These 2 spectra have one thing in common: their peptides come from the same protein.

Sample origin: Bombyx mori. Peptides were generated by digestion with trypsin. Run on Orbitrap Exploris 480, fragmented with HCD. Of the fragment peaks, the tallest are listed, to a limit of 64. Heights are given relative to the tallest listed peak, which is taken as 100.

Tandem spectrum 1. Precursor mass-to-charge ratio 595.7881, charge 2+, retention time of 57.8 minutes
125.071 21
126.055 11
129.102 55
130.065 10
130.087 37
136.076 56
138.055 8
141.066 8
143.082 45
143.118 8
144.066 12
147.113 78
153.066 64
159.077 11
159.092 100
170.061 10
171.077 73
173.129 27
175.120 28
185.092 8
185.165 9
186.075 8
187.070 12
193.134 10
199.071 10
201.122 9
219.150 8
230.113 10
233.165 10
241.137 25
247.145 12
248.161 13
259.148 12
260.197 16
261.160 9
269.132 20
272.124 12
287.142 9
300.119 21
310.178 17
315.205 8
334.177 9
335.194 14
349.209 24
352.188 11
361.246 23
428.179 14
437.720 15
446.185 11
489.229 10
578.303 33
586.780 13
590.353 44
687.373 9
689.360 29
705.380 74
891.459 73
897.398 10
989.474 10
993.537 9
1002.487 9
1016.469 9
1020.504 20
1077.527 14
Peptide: (ac)-AGEWDTQTIK, probability 85%
Fragment ions: 129.10 -> y1-H2O, 130.09 -> y1-NH3, 143.08 -> a2, 147.11 -> y1, 153.07 -> b2-H2O, 159.08 -> internal-GE-CO, 159.09 -> immonium W, 171.08 -> b2, 187.07 -> internal-GE, 230.11 -> internal-TQ, 260.20 -> y2, 272.12 -> a3, 300.12 -> b3, 361.25 -> y3, 437.72 -> y7-NH3(2+), 586.78 -> prec-H2O(2+), 590.35 -> y5, 687.37 -> y6-H2O, 705.38 -> y6, 891.46 -> y7, 1002.49 -> y8-H2O, 1020.50 -> y8, 1077.53 -> y9

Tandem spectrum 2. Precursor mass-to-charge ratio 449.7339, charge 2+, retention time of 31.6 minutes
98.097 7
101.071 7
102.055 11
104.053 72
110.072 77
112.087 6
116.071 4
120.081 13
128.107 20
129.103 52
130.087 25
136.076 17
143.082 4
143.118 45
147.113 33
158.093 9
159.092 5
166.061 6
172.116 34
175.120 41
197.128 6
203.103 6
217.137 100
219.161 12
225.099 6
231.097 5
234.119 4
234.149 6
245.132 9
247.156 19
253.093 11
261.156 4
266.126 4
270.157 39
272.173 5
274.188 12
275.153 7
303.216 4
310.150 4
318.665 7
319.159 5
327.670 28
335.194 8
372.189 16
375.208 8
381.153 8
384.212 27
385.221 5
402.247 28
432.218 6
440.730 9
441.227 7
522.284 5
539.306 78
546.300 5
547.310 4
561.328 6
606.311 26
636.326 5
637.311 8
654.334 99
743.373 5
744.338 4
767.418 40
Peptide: MLDHQVR, probability 99%
Fragment ions: 101.07 -> immonium Q, 104.05 -> immonium M, 110.07 -> immonium H, 112.09 -> immonium R-NH3, 158.09 -> y1-NH3, 175.12 -> y1, 217.14 -> a2, 225.10 -> internal-DH-CO, 245.13 -> b2, 253.09 -> internal-DH, 266.13 -> internal-HQ, 270.16 -> y4(2+), 274.19 -> y2, 318.67 -> y5-H2O(2+), 319.16 -> y5-NH3(2+), 327.67 -> y5(2+), 375.21 -> y6-H2O(2+), 381.15 -> internal-DHQ, 384.21 -> y6(2+), 385.22 -> y3-NH3, 402.25 -> y3, 440.73 -> prec-H2O(2+), 522.28 -> y4-NH3, 539.31 -> y4, 636.33 -> y5-H2O, 637.31 -> y5-NH3, 654.33 -> y5, 767.42 -> y6

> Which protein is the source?
Phenoloxidase-activating factor 2 (733001, Q1HPQ5).

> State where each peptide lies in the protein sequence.
AGEWDTQTIK (201-210), MLDHQVR (212-218).

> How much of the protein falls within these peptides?
In residues: 17 of 399, or 4%.